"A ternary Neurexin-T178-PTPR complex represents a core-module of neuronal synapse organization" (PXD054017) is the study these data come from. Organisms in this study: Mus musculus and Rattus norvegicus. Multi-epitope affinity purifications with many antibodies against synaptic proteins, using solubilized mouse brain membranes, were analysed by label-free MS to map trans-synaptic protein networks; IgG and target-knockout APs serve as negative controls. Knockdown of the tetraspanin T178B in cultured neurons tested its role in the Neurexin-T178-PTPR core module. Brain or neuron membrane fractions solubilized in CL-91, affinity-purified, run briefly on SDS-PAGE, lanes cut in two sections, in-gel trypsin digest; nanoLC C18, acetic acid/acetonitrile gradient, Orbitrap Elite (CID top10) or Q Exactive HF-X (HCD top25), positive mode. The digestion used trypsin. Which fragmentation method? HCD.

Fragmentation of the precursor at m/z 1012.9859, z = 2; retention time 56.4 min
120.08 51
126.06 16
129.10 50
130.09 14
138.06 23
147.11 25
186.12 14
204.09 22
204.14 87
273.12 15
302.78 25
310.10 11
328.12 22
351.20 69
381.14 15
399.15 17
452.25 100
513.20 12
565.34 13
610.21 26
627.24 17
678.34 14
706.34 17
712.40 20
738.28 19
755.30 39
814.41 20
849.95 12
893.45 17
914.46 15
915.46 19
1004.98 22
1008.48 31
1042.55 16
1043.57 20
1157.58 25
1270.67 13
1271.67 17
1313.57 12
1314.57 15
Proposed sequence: (pyro)-QESANNQIDKSDFITFGK - 0.99
Mods: cyclisation to pyroglutamate on the N-terminus
Chemical formula: C88H133N23O32
Theoretical neutral mass: 2023.9487 Da
Error: +4.2 ppm
Share of listed intensity explained: 76%
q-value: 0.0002
Precursor neutral mass: 2023.957 Da
Matched peaks:
y1: 147.11
y2: 204.14
y3: 351.20
y4: 452.25
y5: 565.34
y6: 712.40
y8: 914.46
y9: 1042.55
y10: 1157.58
y11: 1270.67
b3: 328.12
b4: 399.15
b5: 513.20
b6: 627.24
b7: 755.30
b12: 1313.57
y1-H2O: 129.10
y1-NH3: 130.09
y2-H2O: 186.12
b3-H2O: 310.10
b4-H2O: 381.14
b6-NH3: 610.21
b7-NH3: 738.28
int(SAN): 273.12
immonium F: 120.08
y9 13C: 1043.57
y11 13C: 1271.67
b12 13C: 1314.57